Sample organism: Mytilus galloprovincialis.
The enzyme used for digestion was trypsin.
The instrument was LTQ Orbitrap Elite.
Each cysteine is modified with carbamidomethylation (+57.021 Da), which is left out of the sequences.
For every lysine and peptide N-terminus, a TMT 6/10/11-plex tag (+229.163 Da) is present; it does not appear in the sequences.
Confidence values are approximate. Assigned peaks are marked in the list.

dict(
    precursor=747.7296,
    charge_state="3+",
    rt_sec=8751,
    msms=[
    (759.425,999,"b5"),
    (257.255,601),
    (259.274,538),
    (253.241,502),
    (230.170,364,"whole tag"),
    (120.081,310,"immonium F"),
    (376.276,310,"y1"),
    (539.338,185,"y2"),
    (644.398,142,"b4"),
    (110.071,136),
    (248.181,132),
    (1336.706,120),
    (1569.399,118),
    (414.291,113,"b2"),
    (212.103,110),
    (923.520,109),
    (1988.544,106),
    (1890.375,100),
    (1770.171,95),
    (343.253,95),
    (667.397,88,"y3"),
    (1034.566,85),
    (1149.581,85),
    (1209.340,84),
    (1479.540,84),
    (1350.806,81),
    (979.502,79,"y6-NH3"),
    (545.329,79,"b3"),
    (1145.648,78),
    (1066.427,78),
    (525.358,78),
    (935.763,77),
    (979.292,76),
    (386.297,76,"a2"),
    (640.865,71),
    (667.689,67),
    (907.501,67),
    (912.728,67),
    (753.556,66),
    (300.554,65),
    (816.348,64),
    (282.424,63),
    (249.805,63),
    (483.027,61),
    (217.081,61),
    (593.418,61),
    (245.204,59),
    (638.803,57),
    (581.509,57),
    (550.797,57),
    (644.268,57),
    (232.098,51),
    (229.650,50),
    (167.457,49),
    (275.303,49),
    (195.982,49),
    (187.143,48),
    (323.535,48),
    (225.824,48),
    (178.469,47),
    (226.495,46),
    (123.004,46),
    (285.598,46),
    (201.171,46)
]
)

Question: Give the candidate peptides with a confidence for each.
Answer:
- ALMVDFQNPNNTQYK 98%

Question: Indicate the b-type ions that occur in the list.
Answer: b2, b3, b4 and b5.

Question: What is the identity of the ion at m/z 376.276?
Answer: The ion y1 accounts for m/z 376.276: the last residue (K), charge 1+.

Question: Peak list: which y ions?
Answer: y1, y2 and y3.